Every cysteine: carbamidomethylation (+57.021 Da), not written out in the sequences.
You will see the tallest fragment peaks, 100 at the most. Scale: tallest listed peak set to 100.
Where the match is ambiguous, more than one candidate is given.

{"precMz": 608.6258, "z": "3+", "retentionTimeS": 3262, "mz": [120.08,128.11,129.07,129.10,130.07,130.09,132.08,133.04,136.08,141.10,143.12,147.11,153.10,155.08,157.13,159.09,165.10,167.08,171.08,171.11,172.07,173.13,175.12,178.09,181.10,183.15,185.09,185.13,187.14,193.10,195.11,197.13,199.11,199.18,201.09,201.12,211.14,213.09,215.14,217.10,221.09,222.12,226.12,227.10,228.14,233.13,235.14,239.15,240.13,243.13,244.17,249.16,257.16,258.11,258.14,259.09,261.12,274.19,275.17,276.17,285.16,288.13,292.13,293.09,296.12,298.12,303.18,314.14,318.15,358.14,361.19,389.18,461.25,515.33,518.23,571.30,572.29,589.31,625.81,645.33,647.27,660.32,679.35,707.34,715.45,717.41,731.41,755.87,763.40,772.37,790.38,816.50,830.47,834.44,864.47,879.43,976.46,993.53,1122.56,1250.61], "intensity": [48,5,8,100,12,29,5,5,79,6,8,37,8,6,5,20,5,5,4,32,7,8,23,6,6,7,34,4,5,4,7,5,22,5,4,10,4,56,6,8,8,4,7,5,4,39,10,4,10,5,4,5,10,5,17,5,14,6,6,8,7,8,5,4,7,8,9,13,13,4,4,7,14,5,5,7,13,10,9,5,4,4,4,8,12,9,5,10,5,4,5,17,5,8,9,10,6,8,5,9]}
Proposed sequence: TPDPYGAEEFKQWQK
Confidence: 0.99
Chemical formula: C84H118N20O26 | Theoretical neutral mass: 1822.8526 Da | Precursor error: +1.6 ppm | Backbone bonds with an ion: 12 of 14 | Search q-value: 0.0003 | Species: Treponema denticola | Measured neutral mass: 1822.856 Da | Stretches of unproven order: T1-P2, G6-A7
Peak assignments:
m/z 120.08: imm F
m/z 129.10: y1-H2O
m/z 130.09: y1-NH3
m/z 136.08: imm Y
m/z 147.11: y1
m/z 159.09: imm W
m/z 171.11: a2
m/z 181.10: b2-H2O
m/z 199.11: b2
m/z 257.16: y2-H2O
m/z 258.11: GAE internal
m/z 258.14: y2-NH3
m/z 275.17: y2
m/z 292.13: YGA internal
m/z 296.12: b3-H2O
m/z 314.14: b3
m/z 318.15: PYG internal
m/z 389.18: PYGA internal
m/z 461.25: y3
m/z 518.23: PYGAE internal
m/z 571.30: y4-H2O
m/z 572.29: y4-NH3
m/z 589.31: y4
m/z 625.81: y10++
m/z 647.27: PYGAEE internal
m/z 707.34: y11++
m/z 717.41: y5
m/z 755.87: y12++
m/z 864.47: y6
m/z 993.53: y7
m/z 1122.56: y8
m/z 1250.61: y10

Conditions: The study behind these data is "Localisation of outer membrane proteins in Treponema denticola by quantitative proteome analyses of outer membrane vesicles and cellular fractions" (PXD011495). Organism of origin: Treponema denticola ATCC 35405. Conditions of this sample: strain: ATCC 35405. Proteins were subjected to digestion with trypsin. For these measurements the instrument was Q Exactive and fragmentation was done by HCD.